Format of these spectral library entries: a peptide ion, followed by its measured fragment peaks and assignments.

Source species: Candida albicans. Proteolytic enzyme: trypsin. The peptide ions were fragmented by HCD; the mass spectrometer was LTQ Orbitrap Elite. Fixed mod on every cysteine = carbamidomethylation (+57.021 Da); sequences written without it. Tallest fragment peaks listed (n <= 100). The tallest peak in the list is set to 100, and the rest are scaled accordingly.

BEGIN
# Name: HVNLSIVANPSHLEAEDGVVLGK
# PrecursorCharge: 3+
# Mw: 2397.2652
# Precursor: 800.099
peak_mz         norm. int. %    Annotation
===============================================
101.072         8.7
110.072         100.0           immonium H
120.082         19.6
129.103         35.8            y_1-H2O
130.087         10.2            y_1-NH3
136.076         19.7
138.067         7.4
147.114         27.1            y_1
157.098         7.4             int GV
159.093         9.3
164.119         11.4
169.098         4.9
171.114         5.6             int VA
173.130         12.1            int LS-CO
175.120         12.4
182.082         5.2
186.089         8.4             int AN
186.124         11.2            y_2-H2O
187.108         4.8             y_2-NH3
199.181         4.7
200.141         6.8             int NL-CO
201.124         8.6             int LS
204.136         43.2            y_2
209.141         69.4            a_2
212.140         4.8
214.120         8.1             int VN
215.105         6.0
215.140         8.1             int LE-CO
227.176         4.9
228.136         9.2             int NL
230.078         5.8
237.136         55.1            b_2
240.136         8.0
242.151         5.8
243.135         5.1             int LE
244.166         5.3
247.145         5.1
249.124         5.3
251.152         6.8             int HL
262.153         15.2
297.158         7.4
298.142         24.6
311.173         5.0
316.152         26.6
317.220         34.8            y_3
333.168         12.5            b_3-H2O
351.177         8.9             b_3
369.216         5.9
382.227         5.4             b_7^2+
386.172         12.8
387.225         5.6
397.213         13.7
410.240         5.2
415.172         6.0
415.232         7.5
416.290         12.4            y_4
445.210         4.9
463.222         7.2
464.268         8.9             b_4
514.253         7.7
542.282         4.6
551.296         6.6             b_5
572.376         7.8             y_6
626.335         8.0             b_12-H2O^2+
633.843         5.9             y_12^2+
634.341         7.6             y_12^2+ iso1
646.375         7.1             b_6-H2O
664.390         8.8             b_6
682.342         7.7
700.346         4.7
726.391         7.3
756.402         6.0             b_14^2+
763.463         7.3             b_7
801.912         7.3
802.463         64.0
803.451         8.1
807.401         9.3
834.491         6.1             b_8
835.482         4.9
887.481         6.8             y_9
913.953         5.2             b_17^2+
934.487         5.0
942.472         17.1            b_18^2+
948.540         8.6             b_9
949.524         5.3
952.482         4.8
978.513         7.2
992.019         6.2             b_19^2+
992.508         8.5
1016.541        13.0            y_10
1017.519        5.3
1028.501        4.7
1035.483        4.8
1081.575        8.0             y_21^2+
1102.591        8.4
1115.540        13.2
1129.623        9.1             y_11
1211.585        5.2
1266.661        4.7             y_12
1450.770        6.7             y_14
END
Probability correct: 99%

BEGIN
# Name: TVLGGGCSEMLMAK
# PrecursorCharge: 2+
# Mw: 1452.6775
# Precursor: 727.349
peak_mz         norm. int. %    Annotation
===============================================
101.072         11.4
102.056         5.6             immonium E
104.054         7.1             immonium M
110.072         17.3
120.082         18.3
128.108         5.0
129.103         25.0            y_1-H2O
130.066         4.5
130.087         9.9             y_1-NH3
133.044         4.5             immonium C(cam)
136.076         10.7
141.103         3.2
143.119         3.5
144.082         8.0
147.114         21.7            y_1
155.119         3.2
157.062         4.0
169.171         4.3
171.093         4.5
171.114         6.7
172.117         7.6
173.130         100.0           a_2
175.120         12.8
181.098         6.3
183.114         5.5             b_2-H2O
185.166         4.7
187.072         4.0
197.130         3.9
197.166         6.1
199.088         6.2
200.140         3.1             y_2-H2O
201.125         67.0            b_2
215.140         8.4
217.138         40.8
218.153         10.7            y_2
228.099         3.7
228.135         3.8             int LGG
229.118         8.1
232.141         3.0
233.166         8.8
240.135         2.7
245.133         27.7
254.151         4.3
260.197         3.2
261.158         3.3
269.106         2.9
272.174         10.7
282.124         7.1
300.133         5.2
302.100         3.1
310.118         6.8
314.210         3.4             b_3
328.130         3.7
344.203         3.8
345.157         2.7
349.192         10.4            y_3
374.174         4.9             int EML
386.172         3.0
462.278         6.9             y_4
506.275         6.7
530.766         4.5
532.280         14.7
534.271         6.7
538.291         3.0
542.263         2.7
554.260         3.1
559.279         3.2
593.320         6.5             y_5
605.307         5.3
616.792         2.7
624.316         9.0
625.328         3.2
666.362         10.2
700.370         37.1
722.364         2.9             y_6
729.377         13.0
729.888         4.1
739.340         6.3
781.382         3.7
792.301         4.8
809.395         8.3             y_7
838.411         9.9
851.414         6.8
852.423         12.1
923.469         15.7
939.460         14.6
969.418         3.2             y_8
997.448         4.0
1010.497        11.0
1026.445        3.7             y_9
1083.466        7.3             y_10
1085.462        3.1
1108.483        3.2
1111.544        17.3
1113.531        3.1
1140.490        23.4            y_11
1196.547        2.7
1210.612        10.8
1232.574        5.3
1253.576        11.2            y_12
END
Probability correct: 99%

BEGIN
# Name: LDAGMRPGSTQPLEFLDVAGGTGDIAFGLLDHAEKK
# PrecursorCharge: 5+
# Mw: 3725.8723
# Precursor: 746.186
peak_mz         norm. int. %    Annotation
===============================================
101.072         11.6            immonium Q
102.056         8.8             immonium E
103.055         6.6
110.072         9.0             immonium H
120.082         100.0           immonium F
129.067         6.6             int AG
129.103         17.3            y_1-H2O
130.087         6.8             y_1-NH3
136.077         13.6
143.119         8.8             int VA-CO
147.114         13.6            y_1
159.077         6.6             int GT
171.114         7.6             int VA
173.130         5.7
183.114         10.8
183.150         30.3            int PL-CO
187.109         17.2            int DV-CO
187.146         10.4
201.125         24.8            a_2
211.145         26.9            int PL
215.104         10.4            int DV
215.140         8.6             int LE-CO
229.120         41.2            b_2
230.118         6.1
233.166         15.8            int FL-CO
234.126         16.1
243.135         7.2             int LE
249.125         6.7             int EF-CO
261.161         12.5            int FL
262.121         10.5
274.106         12.9            int TGD
275.210         9.9             y_2
277.120         7.4             int EF
286.142         7.7             int DVA
300.157         9.1             b_3
331.126         7.2             int GTGD
340.189         44.0            int PLE
370.137         13.5
372.191         5.7
375.205         9.9
376.188         21.0            int FLD
388.150         10.8
416.213         7.5             int AGMR
441.170         7.1
459.184         6.7
471.223         5.8             int PGSTQ
475.293         8.8             y_4
483.223         8.0
487.262         12.2            int PLEF
505.231         8.0             int EFLD
544.274         6.3
549.273         7.3
554.260         9.3
557.773         22.6            b_11^2+
572.273         7.0
606.299         14.6            b_12^2+
607.315         6.7
612.350         22.4            y_5
614.845         7.3             y_11^2+
644.321         15.9            b_6
648.844         6.0
662.839         11.7            b_13^2+
670.821         5.7
671.374         5.9
715.370         27.8            int PLEFLD
718.357         5.7             b_14-H2O^2+
727.368         46.8
748.443         11.2
754.383         6.0
757.411         14.7            y_14^2+
758.386         5.9
786.487         6.8
800.898         18.0            b_15^2+
808.440         7.1
815.389         6.8
836.443         14.9            y_16^2+
840.463         15.2            y_7
855.949         11.3            y_17-H2O^2+
858.427         5.8
864.955         62.6            y_17^2+
886.423         18.2
891.469         11.3            y_18-H2O^2+
900.474         52.2            y_18^2+
914.957         6.7             b_17^2+
915.460         9.6             b_17^2+ iso1
950.512         8.7
951.002         6.0
953.547         6.2             y_8
1001.454        11.1
1007.523        13.3            y_20^2+
1010.571        33.1            y_9
1086.539        7.6             a_11
1114.537        58.1            b_11
1157.638        26.6            y_10
1228.683        30.3            y_11
1324.674        7.8             b_13
1341.751        9.8             y_12
1342.719        5.9
1453.722        9.5             b_14
1454.701        8.5
END
Probability correct: 99%